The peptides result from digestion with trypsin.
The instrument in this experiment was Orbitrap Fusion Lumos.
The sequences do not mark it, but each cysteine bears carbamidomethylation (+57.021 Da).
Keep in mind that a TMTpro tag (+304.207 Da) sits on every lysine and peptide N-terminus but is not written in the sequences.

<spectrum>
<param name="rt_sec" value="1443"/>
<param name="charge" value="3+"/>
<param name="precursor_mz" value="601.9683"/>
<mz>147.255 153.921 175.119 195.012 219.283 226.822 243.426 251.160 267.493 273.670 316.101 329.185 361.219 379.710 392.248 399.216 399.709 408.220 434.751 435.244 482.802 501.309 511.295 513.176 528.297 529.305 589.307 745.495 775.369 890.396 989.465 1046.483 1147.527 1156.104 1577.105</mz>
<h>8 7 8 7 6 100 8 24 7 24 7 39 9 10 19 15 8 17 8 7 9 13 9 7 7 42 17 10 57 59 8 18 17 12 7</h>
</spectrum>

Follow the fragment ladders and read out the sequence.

The neutral mass is 1802.883 Da for the 3+ precursor at m/z 601.9683.

From a start of water plus a proton (19.018), the y ions read from the C-terminal end:
y1 175.119: +156.101 = R
y3 361.219: +186.100 = a gap (could be S + V, in either order)
y5 589.307: +228.088 = a gap (could be M + P, or N + N, in either order)
y? 775.369: +186.062 = a gap (could be W, or A + D, or E + G, in either order)
y? 890.396: +115.027 = a gap consistent with D
y? 989.465: +99.069 = V
y? 1046.483: +57.018 = G
y? 1147.527: +101.044 = T
Delta (MH+ - last y): 656.36 = a gap that this step does not resolve

Here is the b series, read from the N-terminus and starting from a proton (1.007):
b1 392.248: +391.241 = S with the terminal +304.21
b2 529.305: +137.057 = H

The complement of y 1147.527 lies 128.07 from b 529.305: Q

From these steps alone: SHQTGV{115.027}{186.062}{228.088}{186.100}R.

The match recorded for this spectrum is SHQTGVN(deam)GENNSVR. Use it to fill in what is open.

115.027 Da is N(deam), whose residues add up to 115.027.
186.062 Da is GE, whose residues add up to 186.064.
228.088 Da is NN, whose residues add up to 228.086.
186.100 Da is SV, whose residues add up to 186.100.
Total: 1802.883 Da calculated, 1802.883 Da from the precursor.

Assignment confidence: 0.99
Labelled peaks: {"175.119": "y1", "329.185": "b3 2+", "361.219": "y3", "379.710": "b4 2+", "392.248": "b1", "399.216": "b5-H2O 2+", "399.709": "b5-NH3 2+", "408.220": "b5 2+", "501.309": "a2", "511.295": "b2-H2O", "529.305": "b2", "589.307": "y5", "775.369": "y7", "890.396": "y8", "989.465": "y9", "1046.483": "y10", "1147.527": "y11"}